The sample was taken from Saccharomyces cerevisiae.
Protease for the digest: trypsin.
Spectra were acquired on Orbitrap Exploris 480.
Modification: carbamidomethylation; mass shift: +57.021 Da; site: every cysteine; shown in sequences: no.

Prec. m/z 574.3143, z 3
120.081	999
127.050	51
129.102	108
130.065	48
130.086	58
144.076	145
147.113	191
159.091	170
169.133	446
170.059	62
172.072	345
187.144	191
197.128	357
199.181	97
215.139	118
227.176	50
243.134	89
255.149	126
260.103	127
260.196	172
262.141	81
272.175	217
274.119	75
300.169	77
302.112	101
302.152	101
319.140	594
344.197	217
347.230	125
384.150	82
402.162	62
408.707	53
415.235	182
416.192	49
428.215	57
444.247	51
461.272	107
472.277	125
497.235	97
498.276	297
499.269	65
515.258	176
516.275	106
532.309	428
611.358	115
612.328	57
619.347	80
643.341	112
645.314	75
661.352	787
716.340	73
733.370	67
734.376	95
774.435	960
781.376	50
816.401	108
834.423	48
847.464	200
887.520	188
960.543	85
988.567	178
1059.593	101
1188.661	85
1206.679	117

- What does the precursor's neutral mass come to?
  First m/z − 1.00728, then × 3: 1719.921 Da.

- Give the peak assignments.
  147.113 y1; 260.196 y2; 347.230 y3; 461.272 y4; 532.309 y5; 661.352 y6; 774.435 y7; 887.520 y8; 988.567 y9; 1206.679 y11; 172.072 b2; 319.140 b3; 416.192 b4; 515.258 b5; 733.370 b7; 129.102 y1-18; 130.086 y1-17; 444.247 y4-17; 643.341 y6-18; 1188.661 y11-18; 302.112 b3-17; 716.340 b7-17; 816.401 b8-18; 144.076 a2; 169.133 internal PV-28; 187.144 internal TI-28; 197.128 internal PV; 199.181 internal II-28; 215.139 internal TI; 227.176 internal II; 243.134 internal IE; 302.152 internal GFP; 344.197 internal FPV; 402.162 internal EANS; 415.235 internal PVFA; 428.215 internal IEAN; 120.081 Imm-F

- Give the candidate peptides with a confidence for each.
  NGFPVFATIIEANSIK
Match confidence: secure
Alternative assignments: n/a

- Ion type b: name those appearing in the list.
  b2, b3, b4, b5 and b7.

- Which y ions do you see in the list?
  y1, y2, y3, y4, y5, y6, y7, y8, y9 and y11.